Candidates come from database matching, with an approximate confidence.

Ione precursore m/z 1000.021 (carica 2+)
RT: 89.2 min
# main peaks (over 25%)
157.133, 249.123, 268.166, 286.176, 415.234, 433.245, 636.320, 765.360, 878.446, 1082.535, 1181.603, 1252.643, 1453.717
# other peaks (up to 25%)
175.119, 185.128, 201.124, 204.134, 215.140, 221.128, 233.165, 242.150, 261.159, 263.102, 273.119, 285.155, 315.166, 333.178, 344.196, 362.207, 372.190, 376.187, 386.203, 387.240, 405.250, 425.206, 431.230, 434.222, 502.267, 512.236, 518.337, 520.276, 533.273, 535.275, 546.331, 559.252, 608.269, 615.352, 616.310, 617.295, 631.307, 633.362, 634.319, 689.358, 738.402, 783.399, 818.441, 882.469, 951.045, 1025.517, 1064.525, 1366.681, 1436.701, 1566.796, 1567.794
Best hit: AITFLSNAVGFIETTTEGK - secure, 99%
Mods: none; Molecular formula: C90H143N21O30; Theoretical neutral mass: 1998.0310 Da; Matched intensity: 85%; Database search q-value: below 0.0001
Peak identities:
y(2) 204.13
y(3) 333.18
y(4) 434.22
y(5) 535.28
y(6) 636.32
y(7) 765.36
y(8) 878.45
y(9) 1025.52
y(10) 1082.54
y(11) 1181.60
y(12) 1252.64
y(13) 1366.68
y(14) 1453.72
y(15) 1566.80
b(2) 185.13
b(3) 286.18
b(4) 433.25
b(5) 546.33
b(6) 633.36
b(8) 818.44
y(3)-H2O 315.17
y(10)-H2O 1064.53
y(14)-NH3 1436.70
b(3)-H2O 268.17
b(4)-H2O 415.23
b(6)-H2O 615.35
a(2) 157.13
a(4) 405.25
a(5) 518.34
int(LS) 201.12
int(IT) 215.14
int(TF-CO) 221.13
int(FL-CO) 233.17
int(TF) 249.12
int(FL) 261.16
int(SNA) 273.12
int(NAV) 285.16
int(ITF-H2O) 344.20
int(ITF) 362.21
int(SNAV) 372.19
int(LSNA) 386.20
y(15)+i 1567.79

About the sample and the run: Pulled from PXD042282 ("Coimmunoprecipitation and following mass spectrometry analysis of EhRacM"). Sample: Entamoeba histolytica HM-1:IMSS. The sample: strain: HM-1:IMSS; material: trophozoites; genotype: HA-EhRacM overexpression; treatment: DSP crosslinking; medium: BIS medium; extract: anti-HA co-immunoprecipitation eluate. Proteins were digested with trypsin. Measurements were performed with Orbitrap Fusion Lumos as the instrument.